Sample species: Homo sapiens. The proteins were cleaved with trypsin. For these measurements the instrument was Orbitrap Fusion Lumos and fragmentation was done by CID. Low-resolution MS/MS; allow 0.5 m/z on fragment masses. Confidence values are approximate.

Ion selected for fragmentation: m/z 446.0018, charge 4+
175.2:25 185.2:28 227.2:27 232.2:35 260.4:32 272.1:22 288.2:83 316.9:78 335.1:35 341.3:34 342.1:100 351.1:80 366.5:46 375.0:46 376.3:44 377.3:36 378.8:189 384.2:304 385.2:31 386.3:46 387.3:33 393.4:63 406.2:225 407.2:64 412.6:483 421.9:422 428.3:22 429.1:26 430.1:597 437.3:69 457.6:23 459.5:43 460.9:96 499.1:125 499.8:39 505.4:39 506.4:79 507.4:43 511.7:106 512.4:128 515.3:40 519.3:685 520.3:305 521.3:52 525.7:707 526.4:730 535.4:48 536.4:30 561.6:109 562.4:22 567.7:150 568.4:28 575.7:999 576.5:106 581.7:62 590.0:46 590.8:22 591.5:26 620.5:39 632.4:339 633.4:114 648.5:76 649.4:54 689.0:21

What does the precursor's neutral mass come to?
The neutral mass is 1779.978 Da, from (m/z − 1.00728) × 4.

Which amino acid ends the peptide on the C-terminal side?
Arginine (R).

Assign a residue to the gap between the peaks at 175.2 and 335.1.
Between the peaks lies a gap of 159.9, matching cysteine (C) with carbamidomethylation, for which the residue mass is 160.0.

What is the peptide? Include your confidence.
[TMT6plex]-SFALHGAHVILAC[Carbamidomethyl]R (confidence 99%)

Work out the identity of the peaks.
{"575.7": "b9^2+", "525.7": "b8^2+", "519.3": "y4", "421.9": "b6^2+ or b10^3+", "632.4": "y5", "520.3": "y4 isotope", "384.2": "b9^3+", "406.2": "y3", "378.8": "y10^3+", "567.7": "y10^2+", "499.1": "y9^2+", "633.4": "y5 isotope", "351.1": "b8^3+", "648.5": "b4", "407.2": "y3 isotope", "535.4": "b3", "335.1": "y2", "175.2": "y1"}

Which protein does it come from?
WW domain-containing oxidoreductase (WWOX, Q9NZC7), residues 143 to 156.

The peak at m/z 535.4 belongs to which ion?
Peak at m/z 535.4, assigned b3: the first 3 residues (SFA), charge 1+.

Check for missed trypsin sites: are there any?
None present.

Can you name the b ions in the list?
b3, b4, b8 and b9.